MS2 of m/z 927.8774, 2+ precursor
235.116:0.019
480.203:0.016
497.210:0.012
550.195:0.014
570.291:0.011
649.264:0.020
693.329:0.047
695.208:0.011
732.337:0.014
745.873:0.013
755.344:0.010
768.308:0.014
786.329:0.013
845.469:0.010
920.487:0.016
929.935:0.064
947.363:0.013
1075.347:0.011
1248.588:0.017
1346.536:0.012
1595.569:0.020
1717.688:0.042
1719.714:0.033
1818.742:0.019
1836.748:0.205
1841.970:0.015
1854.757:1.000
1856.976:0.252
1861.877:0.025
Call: HPEC(+57.02)YVC(+57.02)TDC(+57.02)GTN(+0.98)LK - 80%
Neutral mass: 1853.740 Da
Identified fragments:
prec: 1854.757
y6: 693.329
y14: 1717.688
b13: 1595.569
b6-H2O: 768.308
b6: 786.329

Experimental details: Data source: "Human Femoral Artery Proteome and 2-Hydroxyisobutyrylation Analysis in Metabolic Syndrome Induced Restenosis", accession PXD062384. The sample originates from Homo sapiens. Protein digestion was performed with trypsin. Mass spectrometer used: timsTOF Pro. Fragments with a clear isotope pattern were recalculated as singly charged ions.